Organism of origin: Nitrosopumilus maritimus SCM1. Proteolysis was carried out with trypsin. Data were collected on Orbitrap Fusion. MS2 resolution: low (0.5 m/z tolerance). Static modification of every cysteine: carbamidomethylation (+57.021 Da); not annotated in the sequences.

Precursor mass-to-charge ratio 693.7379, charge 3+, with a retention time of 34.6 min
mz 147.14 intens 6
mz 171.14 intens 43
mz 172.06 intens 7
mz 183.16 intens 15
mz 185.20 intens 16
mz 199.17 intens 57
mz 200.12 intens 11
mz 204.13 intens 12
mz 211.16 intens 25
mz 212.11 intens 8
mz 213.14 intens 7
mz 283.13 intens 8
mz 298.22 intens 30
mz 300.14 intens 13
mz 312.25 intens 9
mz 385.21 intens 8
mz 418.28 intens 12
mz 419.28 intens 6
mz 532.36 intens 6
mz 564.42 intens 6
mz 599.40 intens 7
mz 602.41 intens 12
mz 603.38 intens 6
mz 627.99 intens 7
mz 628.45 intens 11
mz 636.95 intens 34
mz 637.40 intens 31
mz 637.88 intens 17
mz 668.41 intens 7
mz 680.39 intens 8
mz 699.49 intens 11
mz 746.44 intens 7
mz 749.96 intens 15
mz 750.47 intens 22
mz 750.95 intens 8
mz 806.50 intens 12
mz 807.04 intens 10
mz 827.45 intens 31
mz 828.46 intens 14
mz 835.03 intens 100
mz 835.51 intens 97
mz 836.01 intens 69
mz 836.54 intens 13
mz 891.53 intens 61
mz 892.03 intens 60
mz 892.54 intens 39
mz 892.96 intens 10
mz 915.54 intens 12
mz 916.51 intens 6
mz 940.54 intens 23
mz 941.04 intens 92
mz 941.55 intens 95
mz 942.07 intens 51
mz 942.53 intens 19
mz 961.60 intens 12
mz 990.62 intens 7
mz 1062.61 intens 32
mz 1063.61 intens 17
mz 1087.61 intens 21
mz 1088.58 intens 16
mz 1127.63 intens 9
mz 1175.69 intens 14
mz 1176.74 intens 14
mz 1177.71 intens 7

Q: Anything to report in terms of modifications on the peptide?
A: No, none.

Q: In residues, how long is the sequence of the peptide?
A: Number of residues: 19.

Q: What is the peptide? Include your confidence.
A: VVVIGITNRPDVVDNSLLR
Posterior probability: 99%

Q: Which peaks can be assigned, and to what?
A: a2+ 171.14, b2+ 199.17, b3+ 298.22, y5+ 602.41, y5+ iso1 603.38, y17+++ 627.99, y12++ 699.49, y13++ 749.96, y14++ 806.50, y15++ 835.03, y16++ 891.53, y8+ 915.54, y8+ iso1 916.51, y17++ 941.04, y18++ 990.62, y10+ 1127.63

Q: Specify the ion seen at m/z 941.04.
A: It is y17++ at m/z 941.04: the last 17 residues (VIGITNRPDVVDNSLLR), charge 2+.

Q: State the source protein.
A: AAA family ATPase, CDC48 subfamily (Nmar_1223, A9A5W4), residues 587 to 605.

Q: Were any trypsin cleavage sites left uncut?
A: Missed cleavages: none.